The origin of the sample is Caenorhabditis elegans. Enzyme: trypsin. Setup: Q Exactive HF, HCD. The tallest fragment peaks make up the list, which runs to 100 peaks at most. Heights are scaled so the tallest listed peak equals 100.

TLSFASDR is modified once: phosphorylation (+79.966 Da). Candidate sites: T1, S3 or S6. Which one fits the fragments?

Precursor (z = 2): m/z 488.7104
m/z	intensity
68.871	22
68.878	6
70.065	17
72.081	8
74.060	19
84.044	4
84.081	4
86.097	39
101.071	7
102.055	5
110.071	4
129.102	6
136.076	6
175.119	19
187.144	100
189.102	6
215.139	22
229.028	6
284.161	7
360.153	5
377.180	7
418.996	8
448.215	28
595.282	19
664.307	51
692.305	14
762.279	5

Placement on S3 fits b2 at 215.139 and y6 at 762.279; placement on T1 does not. A modification at S3 accounts for y3 at 377.180, y4 at 448.215 and y5 at 595.282, whereas one at S6 does not. Site: S3. Peptide: TLS(+79.97)FASDR.

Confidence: 99%
Explained peaks:
74.060	a1
86.097	imm(L/I)
175.119	y1
187.144	a2
215.139	b2
284.161	b3-H3PO4
360.153	y3-NH3
377.180	y3
448.215	y4
595.282	y5
664.307	y6-H3PO4
762.279	y6